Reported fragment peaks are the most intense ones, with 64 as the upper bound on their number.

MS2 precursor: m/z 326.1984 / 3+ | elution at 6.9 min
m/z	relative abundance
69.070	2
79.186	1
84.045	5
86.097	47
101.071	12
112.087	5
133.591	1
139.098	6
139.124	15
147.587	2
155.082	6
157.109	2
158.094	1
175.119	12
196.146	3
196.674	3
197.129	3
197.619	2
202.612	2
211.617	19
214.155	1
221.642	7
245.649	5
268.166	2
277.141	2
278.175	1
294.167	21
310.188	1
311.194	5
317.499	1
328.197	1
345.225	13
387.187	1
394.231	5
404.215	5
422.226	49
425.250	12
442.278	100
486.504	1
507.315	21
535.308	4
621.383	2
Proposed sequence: RHQIPGLR
How sure: very high, 99%
Mods: none
Theoretical neutral mass: 975.5726 Da
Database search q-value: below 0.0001
Protein: Uncharacterized protein (SMACR_03665, A0A8S8ZZV3)
Species: Sordaria macrospora
Precursor neutral mass: 975.573 Da
Order not shown by the fragments: R1-H2, G6-L7
Fragment ions:
ion	m/z
y1	175.119
y3	345.225
y4	442.278
y4^2	221.642
b2	294.167
b2^2	147.587
b3	422.226
b3^2	211.617
b4	535.308
y1-18	157.109
y1-17	158.094
y3-17	328.197
y4-17	425.250
b2-17	277.141
b3-18	404.215
b3-18^2	202.612
a3	394.231
a4	507.315
internal PG	155.082
internal IPG	268.166
Q-17 immonium	84.045
L/I immonium	86.097
Q immonium	101.071
R-17 immonium	112.087

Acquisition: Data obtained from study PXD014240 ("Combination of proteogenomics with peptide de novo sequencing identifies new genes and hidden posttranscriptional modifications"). The sample under study is from Sordaria macrospora. Proteogenomics study refining the genome annotation of the model fungus Sordaria macrospora by combining database searches, six-frame translation and de novo peptide sequencing. Wild-type mycelium was grown in different media (BMM, CM, SWG) and for different times (2 to 7 days) to cover developmental and physiological states, including detection of A-to-I RNA editing events. Recorded for this sample: strain: R19027 (wild type); genotype: wild type; genome: PRJNA391581; material: mycelium; time: 7 days; medium: BMM liquid medium; method: trypsin digestion, pH 8. The digest was prepared with trypsin.